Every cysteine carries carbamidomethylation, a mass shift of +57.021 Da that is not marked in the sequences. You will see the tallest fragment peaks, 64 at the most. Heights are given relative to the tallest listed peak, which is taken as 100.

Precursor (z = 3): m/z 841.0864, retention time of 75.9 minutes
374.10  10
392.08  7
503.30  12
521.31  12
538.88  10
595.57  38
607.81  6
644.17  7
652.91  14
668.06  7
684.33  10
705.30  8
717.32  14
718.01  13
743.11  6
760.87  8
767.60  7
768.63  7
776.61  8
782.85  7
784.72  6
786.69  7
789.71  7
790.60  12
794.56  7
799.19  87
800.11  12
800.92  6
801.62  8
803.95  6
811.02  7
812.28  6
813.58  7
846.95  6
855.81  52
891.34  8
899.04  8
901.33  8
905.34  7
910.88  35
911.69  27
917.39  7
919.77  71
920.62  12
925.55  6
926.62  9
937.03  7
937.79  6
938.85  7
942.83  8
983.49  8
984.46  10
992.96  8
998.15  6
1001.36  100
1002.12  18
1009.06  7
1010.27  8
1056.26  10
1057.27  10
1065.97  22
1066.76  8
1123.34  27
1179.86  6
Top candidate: [Formyl]-FTDEYQLYEDIGKGAFSVVRR
Confidence: probable
Mods: formylation on the N-terminus
Chemical formula: C114H169N29O36
Calculated mass: 2520.2285 Da
Backbone bonds with an ion: 10 of 20
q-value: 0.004
Observed mass: 2520.237 Da
Residues the ladder does not order: F1-T2, G12-R21
Marked peaks:
374.10,b3-H2O
392.08,b3
503.30,b4-H2O
521.31,b4
538.88,y10 2+
595.57,y11 2+
652.91,y12 2+
684.33,b5
717.32,y13 2+
799.19,y14 2+
812.28,b6
855.81,y15 2+
919.77,y16 2+
925.55,b7
1001.36,y17 2+
1065.97,y18 2+
1123.34,y19 2+

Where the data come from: The study's record names Mus musculus and Rattus norvegicus. Sample conditions: material: brain membrane fraction; treatment: affinity purification with anti-RTN4R; method: Orbitrap Elite, CID top10. Peptides were generated by digestion with trypsin. Fragment tolerance: 0.5 m/z.